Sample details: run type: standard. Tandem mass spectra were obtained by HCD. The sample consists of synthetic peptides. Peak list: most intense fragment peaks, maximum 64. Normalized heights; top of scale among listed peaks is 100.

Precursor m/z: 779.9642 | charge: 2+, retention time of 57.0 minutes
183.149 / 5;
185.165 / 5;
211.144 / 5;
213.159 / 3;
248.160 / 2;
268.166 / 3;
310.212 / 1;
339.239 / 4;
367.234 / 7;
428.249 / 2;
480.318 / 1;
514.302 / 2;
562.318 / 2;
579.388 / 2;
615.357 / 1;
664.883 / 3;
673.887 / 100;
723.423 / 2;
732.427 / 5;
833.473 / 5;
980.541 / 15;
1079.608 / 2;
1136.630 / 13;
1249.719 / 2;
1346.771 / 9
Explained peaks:
673.887,y13 2+
980.541,y9
1136.630,y11
1346.771,y13
367.234,internal VPLG
833.473,y8
183.149,internal PL-CO
211.144,internal PL
185.165,a2
732.427,y7
213.159,b2
664.883,y13-H2O 2+
268.166,internal PLG
1079.608,y10
1249.719,y12
514.302,internal PLGVF
428.249,internal LSNL
723.423,y14 2+
562.318,y5
248.160,y2
579.388,b6
480.318,b5
310.212,b3
Suggested sequence: LVPLGVFTGLSNLTK, probability 99%
PTMs: none
Precursor error: +0.5 ppm
Backbone bonds with an ion: 10 of 14
Observed mass: 1557.914 Da
Stretches of unproven order: G9-L10, S11-L13, T14-K15